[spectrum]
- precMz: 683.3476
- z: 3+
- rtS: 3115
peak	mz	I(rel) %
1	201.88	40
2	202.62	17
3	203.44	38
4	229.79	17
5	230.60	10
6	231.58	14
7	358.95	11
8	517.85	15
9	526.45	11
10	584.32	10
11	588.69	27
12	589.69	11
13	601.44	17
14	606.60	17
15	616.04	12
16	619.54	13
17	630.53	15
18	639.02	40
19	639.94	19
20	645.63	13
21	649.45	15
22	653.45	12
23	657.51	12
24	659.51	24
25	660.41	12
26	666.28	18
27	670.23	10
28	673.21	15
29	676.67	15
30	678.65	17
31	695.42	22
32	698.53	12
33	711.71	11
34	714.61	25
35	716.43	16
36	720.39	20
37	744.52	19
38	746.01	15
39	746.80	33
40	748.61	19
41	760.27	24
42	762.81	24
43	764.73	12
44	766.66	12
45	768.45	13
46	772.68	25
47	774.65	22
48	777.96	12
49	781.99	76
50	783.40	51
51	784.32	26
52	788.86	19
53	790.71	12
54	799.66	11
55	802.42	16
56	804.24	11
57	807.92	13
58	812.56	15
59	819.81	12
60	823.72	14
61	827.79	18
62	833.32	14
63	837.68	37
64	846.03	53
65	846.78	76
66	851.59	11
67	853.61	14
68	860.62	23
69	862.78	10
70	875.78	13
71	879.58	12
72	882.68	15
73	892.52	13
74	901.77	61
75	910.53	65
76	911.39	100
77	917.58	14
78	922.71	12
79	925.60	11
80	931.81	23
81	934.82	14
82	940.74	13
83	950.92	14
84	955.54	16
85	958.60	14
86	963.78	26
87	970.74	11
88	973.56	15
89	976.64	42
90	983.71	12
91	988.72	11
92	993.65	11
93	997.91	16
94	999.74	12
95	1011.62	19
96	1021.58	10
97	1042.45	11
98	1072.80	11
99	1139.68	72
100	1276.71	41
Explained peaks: y9 976.64; y10 1139.68; y11 1276.71; y11++ 639.02; y13++ 746.01; y15++ 846.03; y16++ 910.53; b10++ 601.44; b14++ 766.66; y6 or b6 659.51; b12++ or y12++ 695.42
Likeliest peptide: DLEEATLHYESTAATLRK
Certainty: near certain
Chemical formula: C88H142N24O32; Error: -0.6 ppm; Share of listed intensity explained: 19%; Backbone bonds with an ion: 8 of 17; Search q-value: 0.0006; Source protein: Myosin-15 isoform X1 (MYH15, A0ABM5FX89); Organism: Pogona vitticeps; Neutral mass: 2047.021 Da

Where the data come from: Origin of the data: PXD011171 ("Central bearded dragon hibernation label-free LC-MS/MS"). The sample derives from Pogona vitticeps. The protease used was trypsin. Source instrument: Orbitrap Fusion Lumos. Fragment m/z values are accurate only to about 0.5.